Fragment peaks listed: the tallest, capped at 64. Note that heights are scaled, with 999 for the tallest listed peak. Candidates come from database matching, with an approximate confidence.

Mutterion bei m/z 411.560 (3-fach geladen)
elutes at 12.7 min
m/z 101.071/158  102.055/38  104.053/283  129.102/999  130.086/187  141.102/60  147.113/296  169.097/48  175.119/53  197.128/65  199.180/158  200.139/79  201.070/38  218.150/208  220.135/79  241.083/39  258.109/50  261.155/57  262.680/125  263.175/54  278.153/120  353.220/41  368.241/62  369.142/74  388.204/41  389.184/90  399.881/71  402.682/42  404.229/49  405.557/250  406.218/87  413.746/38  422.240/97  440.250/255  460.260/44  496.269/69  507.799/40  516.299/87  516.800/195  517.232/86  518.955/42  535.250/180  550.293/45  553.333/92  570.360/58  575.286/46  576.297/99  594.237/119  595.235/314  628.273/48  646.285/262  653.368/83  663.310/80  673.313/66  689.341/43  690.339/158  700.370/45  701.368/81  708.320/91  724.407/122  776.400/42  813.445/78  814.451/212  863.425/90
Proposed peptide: QLKSLQEQMK, 0.99
PTMs: none
Chemical formula: C52H93N15O17S
Matched intensity: 51%
Bonds covered: 8 of 9
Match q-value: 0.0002
Labelled peaks: 147.113 [y1], 278.153 [y2], 406.218 [y3], 535.250 [y4], 663.310 [y5], 776.400 [y6], 863.425 [y7], 496.269 [y8^2], 570.360 [b5], 129.102 [y1-H2O], 130.086 [y1-NH3], 388.204 [y3-H2O], 389.184 [y3-NH3], 646.285 [y5-NH3], 353.220 [b3-NH3], 440.250 [b4-NH3], 220.135 [b4-H2O^2], 553.333 [b5-NH3], 101.071 [a1], 405.557 [parent-H2O^3], 102.055 [imm E], 104.053 [imm M]

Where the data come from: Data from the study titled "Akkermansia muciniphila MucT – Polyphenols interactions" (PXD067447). Organism: Akkermansia muciniphila ATCC BAA-835. Conditions of this sample: strain: MucT (ATCC BAA-835); material: cells; medium: basal medium; treatment: vehicle control; time: 21 h. Protein digestion was performed with trypsin. Spectra from Orbitrap Exploris 480, fragmentation method HCD.